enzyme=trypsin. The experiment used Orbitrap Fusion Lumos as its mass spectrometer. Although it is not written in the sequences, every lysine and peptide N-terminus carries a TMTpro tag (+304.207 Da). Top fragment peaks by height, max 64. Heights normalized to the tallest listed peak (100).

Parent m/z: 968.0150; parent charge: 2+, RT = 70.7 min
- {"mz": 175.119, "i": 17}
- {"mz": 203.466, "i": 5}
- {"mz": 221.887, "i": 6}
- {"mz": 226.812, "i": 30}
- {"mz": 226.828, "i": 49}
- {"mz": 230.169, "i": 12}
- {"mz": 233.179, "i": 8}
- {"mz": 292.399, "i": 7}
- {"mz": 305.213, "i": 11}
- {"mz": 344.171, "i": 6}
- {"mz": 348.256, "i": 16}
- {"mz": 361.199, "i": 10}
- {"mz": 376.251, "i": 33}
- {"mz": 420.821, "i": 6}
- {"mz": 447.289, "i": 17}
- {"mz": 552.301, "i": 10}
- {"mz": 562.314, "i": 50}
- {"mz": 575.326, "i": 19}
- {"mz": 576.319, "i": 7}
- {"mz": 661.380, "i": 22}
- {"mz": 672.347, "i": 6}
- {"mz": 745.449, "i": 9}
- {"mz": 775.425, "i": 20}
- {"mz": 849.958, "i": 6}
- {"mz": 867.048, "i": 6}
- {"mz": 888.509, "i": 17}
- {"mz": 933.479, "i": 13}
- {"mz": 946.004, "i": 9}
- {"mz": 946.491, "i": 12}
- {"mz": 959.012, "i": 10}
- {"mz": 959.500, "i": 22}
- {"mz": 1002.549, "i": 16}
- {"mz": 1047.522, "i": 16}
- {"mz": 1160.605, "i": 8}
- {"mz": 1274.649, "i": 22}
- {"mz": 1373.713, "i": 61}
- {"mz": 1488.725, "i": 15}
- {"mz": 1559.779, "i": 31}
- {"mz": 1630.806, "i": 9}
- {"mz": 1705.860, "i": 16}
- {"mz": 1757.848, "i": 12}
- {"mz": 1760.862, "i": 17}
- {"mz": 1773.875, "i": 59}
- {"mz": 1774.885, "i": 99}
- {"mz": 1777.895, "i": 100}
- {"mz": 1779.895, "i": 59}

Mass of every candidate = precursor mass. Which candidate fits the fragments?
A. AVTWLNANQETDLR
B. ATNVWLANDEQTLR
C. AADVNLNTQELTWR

C
Count of matched b and y ions: 3 for A, 3 for B and 17 for C.

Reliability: very strong
Matched peaks: {"y11": 1373.713, "b3": 562.314, "b1": 376.251, "y13": 1559.779, "y10": 1274.649, "b4": 661.380, "precursor-NH3²⁺": 959.500, "b5": 775.425, "y4": 575.326, "y1": 175.119, "b2": 447.289, "b6": 888.509, "b7": 1002.549, "a1": 348.256, "y8": 1047.522, "y12": 1488.725, "y7": 933.479, "tag ion": 305.213, "y2": 361.199, "precursor-H2O²⁺": 959.012, "y9": 1160.605, "y2-NH3": 344.171}